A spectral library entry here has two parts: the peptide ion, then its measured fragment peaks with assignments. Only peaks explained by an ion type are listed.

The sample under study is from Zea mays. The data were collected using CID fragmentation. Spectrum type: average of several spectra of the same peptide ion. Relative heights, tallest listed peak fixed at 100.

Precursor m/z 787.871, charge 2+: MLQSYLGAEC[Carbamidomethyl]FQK
```
373.183,22 (b3);
379.154,7 (int(QSY));
442.203,10 (b4-H2O);
460.216,15 (b4);
582.261,15 (y4);
595.281,13 (a5);
605.266,21 (b5-H2O);
623.276,17 (b5);
656.795,25 (y11-H2O++);
665.799,18 (y11++);
708.366,9 (a6);
711.304,24 (y5);
718.351,7 (b6-H2O);
722.340,7 (y12++);
736.360,17 (b6);
778.854,7 (p-H2O++);
779.342,13 (p-NH3++);
782.341,21 (y6);
839.359,100 (y7);
864.411,7 (b8);
952.443,62 (y8);
1115.505,19 (y9);
1184.516,10 (y10-H2O);
1185.515,12 (y10-NH3);
1202.536,32 (y10);
1330.593,9 (y11)
```
Certainty: 0.99

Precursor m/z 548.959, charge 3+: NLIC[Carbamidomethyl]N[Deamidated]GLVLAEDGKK
```
200.136,16 (a2);
333.079,13 (int(C[Carbamidomethyl]N[Deamidated]G));
447.249,21 (y4);
576.289,38 (y5);
577.301,21 (y5 isotope);
644.311,20 (y12-NH3++);
647.327,91 (y6);
652.818,57 (y12++);
673.294,20 (b6);
709.357,36 (y13++);
760.408,100 (y7);
786.372,26 (b7);
859.473,46 (y8);
885.439,11 (b8);
972.558,14 (y9);
1029.579,15 (y10);
1144.607,24 (y11)
```
Certainty: 0.99

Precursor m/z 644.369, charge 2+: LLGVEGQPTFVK
```
199.178,5 (a2);
227.174,4 (b2);
284.192,15 (b3);
355.264,15 (a4);
383.261,7 (b4);
399.221,6 (int(LGVE));
494.290,6 (y4);
573.330,6 (y5-H2O);
587.823,9 (y11++);
591.344,46 (y5);
635.352,6 (p-H2O++);
697.378,6 (b7);
701.396,5 (y6-H2O);
719.401,11 (y6);
776.421,55 (y7);
887.447,19 (y8-H2O);
895.493,8 (b9);
905.462,79 (y8);
1004.533,10 (y9);
1005.536,11 (y9 isotope);
1043.547,6 (y10-H2O);
1061.551,100 (y10);
1174.642,10 (y11)
```
Certainty: 0.99

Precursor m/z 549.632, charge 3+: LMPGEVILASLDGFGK
```
217.133,12 (a2);
284.120,58 (int(PGE));
383.185,51 (int(PGEV));
399.216,21 (int(GEVI));
408.215,30 (y4);
496.268,73 (int(PGEVI));
523.247,38 (y5);
609.349,33 (int(PGEVIL));
627.312,27 (b6);
636.332,55 (y6);
723.358,100 (y7);
740.390,26 (b7);
776.384,15 (y8-H2O);
794.397,91 (y8);
907.481,48 (y9)
```
Certainty: 0.99

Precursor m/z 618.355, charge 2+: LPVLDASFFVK
```
197.124,2 (int(PV));
211.145,4 (b2);
310.207,16 (b3);
393.246,8 (y3);
395.299,4 (a4);
423.289,3 (b4);
425.237,8 (int(PVLD));
426.233,4 (int(PVLD) isotope);
496.274,3 (int(PVLDA));
540.310,9 (y4);
561.805,100 (y10++);
583.305,7 (int(PVLDAS));
627.343,10 (y5);
696.381,9 (b7);
698.376,17 (y6);
813.402,52 (y7);
825.442,3 (b8-H2O);
843.461,7 (b8);
926.485,99 (y8);
962.524,1 (a9);
990.517,5 (b9);
1008.542,2 (y9-NH3);
1025.556,45 (y9);
1122.606,15 (y10)
```
Certainty: 0.99